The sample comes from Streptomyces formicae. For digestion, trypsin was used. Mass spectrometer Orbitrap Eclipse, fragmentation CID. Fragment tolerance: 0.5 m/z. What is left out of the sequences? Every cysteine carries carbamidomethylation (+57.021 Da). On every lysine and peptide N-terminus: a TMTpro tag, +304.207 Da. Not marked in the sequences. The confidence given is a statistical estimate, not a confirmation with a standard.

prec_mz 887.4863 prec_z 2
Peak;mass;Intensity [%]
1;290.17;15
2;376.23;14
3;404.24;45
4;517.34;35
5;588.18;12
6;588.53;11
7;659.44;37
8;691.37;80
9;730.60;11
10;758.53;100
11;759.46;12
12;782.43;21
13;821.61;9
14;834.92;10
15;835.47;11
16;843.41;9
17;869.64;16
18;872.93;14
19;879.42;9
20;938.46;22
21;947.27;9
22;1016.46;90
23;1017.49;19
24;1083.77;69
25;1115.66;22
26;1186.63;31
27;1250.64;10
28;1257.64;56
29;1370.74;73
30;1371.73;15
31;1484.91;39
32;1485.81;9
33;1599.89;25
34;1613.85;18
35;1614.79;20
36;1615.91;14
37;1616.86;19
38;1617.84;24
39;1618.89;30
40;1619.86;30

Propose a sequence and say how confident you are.
VIAAVPLDGSAADDR
Confidence: 0.99

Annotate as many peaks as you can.
290.17 y2
376.23 a1
404.24 b1
517.34 b2
588.53 b3
659.44 b4
691.37 y7
730.60 a5
758.53 b5
759.46 b5 isotope
1016.46 y10
1017.49 y10 isotope
1083.77 b8
1115.66 y11
1186.63 y12
1257.64 y13
1370.74 y14
1371.73 y14 isotope
1484.91 b13
1485.81 b13 isotope
1599.89 b14

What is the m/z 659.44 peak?
At m/z 659.44 the ion is b4, which denotes the first 4 residues (VIAA), charge 1+.

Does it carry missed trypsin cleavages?
Missed cleavages: none.

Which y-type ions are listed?
y2, y7, y10, y11, y12, y13 and y14.

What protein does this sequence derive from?
Putative acyl-peptide hydrolase (KY5_6825, A0A291QK62), residues 160 to 174.